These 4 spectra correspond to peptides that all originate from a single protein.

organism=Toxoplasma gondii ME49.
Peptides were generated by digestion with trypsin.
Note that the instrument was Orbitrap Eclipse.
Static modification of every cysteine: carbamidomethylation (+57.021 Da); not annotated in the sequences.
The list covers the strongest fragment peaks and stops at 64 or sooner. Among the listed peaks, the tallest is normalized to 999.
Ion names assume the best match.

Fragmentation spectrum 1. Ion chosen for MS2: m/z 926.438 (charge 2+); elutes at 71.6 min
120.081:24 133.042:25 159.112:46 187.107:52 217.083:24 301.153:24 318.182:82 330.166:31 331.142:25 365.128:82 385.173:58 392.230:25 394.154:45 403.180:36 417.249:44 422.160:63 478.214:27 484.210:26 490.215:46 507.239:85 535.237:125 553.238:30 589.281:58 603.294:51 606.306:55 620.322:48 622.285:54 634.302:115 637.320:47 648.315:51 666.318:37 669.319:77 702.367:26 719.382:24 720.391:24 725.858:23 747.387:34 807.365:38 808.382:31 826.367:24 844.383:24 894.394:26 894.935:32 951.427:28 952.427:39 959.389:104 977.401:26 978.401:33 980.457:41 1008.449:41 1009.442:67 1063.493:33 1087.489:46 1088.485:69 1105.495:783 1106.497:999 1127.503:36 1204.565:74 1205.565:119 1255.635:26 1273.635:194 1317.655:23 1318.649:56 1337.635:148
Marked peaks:
- y5, 622.285
- y8 +GGA, 807.365
- y9 +S, 894.394
- y10 +G, 951.427
- y11 +G, 1008.449
- y12 +P, 1105.495
- y13 +V, 1204.565
- y14 +L, 1317.655
- b3 +IGC, 331.142
- b5 +GF, 535.237
- b6 +L, 648.315
- b7 +V, 747.387
- y12-H2O, 1087.489
- y12-NH3, 1088.485
- a5, 507.239
- a6, 620.322
- internal GFL, 318.182
- internal CGF, 365.128
- internal GFLV, 417.249
- internal CGFL, 478.214
- Imm-F, 120.081
- Imm-C(cam), 133.042
- y12 iso1, 1106.497
Sequence: IGCGFLVPGGSGGASICDK (99%)

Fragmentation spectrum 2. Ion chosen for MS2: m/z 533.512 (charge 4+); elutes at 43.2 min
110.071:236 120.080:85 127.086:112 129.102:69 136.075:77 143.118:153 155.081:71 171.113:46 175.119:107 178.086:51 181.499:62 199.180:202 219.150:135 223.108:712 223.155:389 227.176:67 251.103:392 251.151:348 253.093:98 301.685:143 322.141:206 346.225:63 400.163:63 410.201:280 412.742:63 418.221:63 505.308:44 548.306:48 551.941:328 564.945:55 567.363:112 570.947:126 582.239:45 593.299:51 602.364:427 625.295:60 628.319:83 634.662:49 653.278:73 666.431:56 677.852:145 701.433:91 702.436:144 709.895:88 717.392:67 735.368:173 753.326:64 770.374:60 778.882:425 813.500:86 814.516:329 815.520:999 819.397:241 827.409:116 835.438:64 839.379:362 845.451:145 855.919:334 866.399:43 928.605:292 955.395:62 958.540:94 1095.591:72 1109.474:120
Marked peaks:
- y1 +R, 175.119
- y4 +TTK, 505.308
- y5 +P, 602.364
- y5++, 301.685
- y6 +D, 717.392
- y7 +Q, 845.451
- y8 +I, 958.540
- y9 +H, 1095.591
- y9++, 548.306
- y10++ +C, 628.319
- y11++ +V, 677.852
- y12++ +D, 735.368
- y13++ +S, 778.882
- y14++ +P, 827.409
- y14+++, 551.941
- y15++ +G, 855.919
- y15+++, 570.947
- b2 +SY, 251.103
- b3 +A, 322.141
- y13-NH3++, 770.374
- a2, 223.108
- internal GP-CO, 127.086
- internal AV-CO, 143.118
- internal GP, 155.081
- internal AV, 171.113
- internal HI-CO, 223.155
- internal HI, 251.151
- Imm-H, 110.071
- Imm-Y, 136.075
Sequence: SYAVGPSDVCHIQDPTTKR (99%)
Looks chimeric with: DHFVPVPVR, charge 2, m/z 533.30; its peaks: b2 253.093, b3 400.163, y5 567.363, y6 666.431, y7 813.500

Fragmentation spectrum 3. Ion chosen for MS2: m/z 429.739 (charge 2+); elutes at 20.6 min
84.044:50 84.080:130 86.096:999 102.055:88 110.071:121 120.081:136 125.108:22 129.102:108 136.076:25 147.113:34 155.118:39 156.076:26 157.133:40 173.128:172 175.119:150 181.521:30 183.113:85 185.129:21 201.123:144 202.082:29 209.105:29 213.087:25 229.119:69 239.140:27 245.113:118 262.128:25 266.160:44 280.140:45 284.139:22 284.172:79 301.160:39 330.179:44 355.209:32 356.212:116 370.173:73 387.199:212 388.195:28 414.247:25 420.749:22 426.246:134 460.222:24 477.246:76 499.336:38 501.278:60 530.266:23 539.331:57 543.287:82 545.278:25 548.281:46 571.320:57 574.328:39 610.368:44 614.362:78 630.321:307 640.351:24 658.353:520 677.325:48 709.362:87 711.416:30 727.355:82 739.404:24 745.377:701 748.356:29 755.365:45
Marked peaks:
- y2 +PE, 245.113
- y5 +GRL, 571.320
- y6 +S, 658.353
- y7 +S, 745.377
- b2 +LS, 201.123
- b5 +SGR, 501.278
- b6 +L, 614.362
- b7 +P, 711.416
- b7++, 356.212
- b2-H2O, 183.113
- a2, 173.128
- internal SGR, 301.160
- internal SSGR, 388.195
- internal SGRL, 414.247
- Imm-E-H2O, 84.044
- Imm-L/I, 86.096
- Imm-E, 102.055
Sequence: LSSGRLPE (99%)

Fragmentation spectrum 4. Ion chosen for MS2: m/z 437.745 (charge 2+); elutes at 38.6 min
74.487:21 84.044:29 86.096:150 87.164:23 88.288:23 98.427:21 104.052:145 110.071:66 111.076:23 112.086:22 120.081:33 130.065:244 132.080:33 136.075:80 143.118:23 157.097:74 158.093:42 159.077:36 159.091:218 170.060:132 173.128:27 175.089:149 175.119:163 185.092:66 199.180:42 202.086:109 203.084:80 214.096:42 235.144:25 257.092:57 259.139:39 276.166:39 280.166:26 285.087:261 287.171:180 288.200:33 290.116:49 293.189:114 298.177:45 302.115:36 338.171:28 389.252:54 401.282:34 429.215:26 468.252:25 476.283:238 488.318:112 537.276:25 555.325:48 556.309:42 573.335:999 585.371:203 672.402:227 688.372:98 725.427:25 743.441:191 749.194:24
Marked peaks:
- y1 +R, 175.119
- y2 +L, 288.200
- y3 +I, 401.282
- y4 +S, 488.318
- y5 +P, 585.371
- y5++, 293.189
- y6 +S, 672.402
- y7 +A, 743.441
- b2 +MA, 203.084
- b3 +S, 290.116
- y1-NH3, 158.093
- y7-H2O, 725.427
- a2, 175.089
- internal PSI-H2O, 280.166
- internal PSI, 298.177
- Imm-L/I, 86.096
- Imm-M, 104.052
- Imm-R-NH3, 112.086
Sequence: MASPSILR (99%)

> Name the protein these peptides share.
Bacterial surface antigen (D15) domain-containing protein (TGME49_205570, A0A125YGM2).

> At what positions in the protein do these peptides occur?
MASPSILR (287-294), IGCGFLVPGGSGGASICDK (440-458), SYAVGPSDVCHIQDPTTKR (476-494), LSSGRLPE (637-644).

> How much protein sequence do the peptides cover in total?
54 of the 644 residues, or 8%.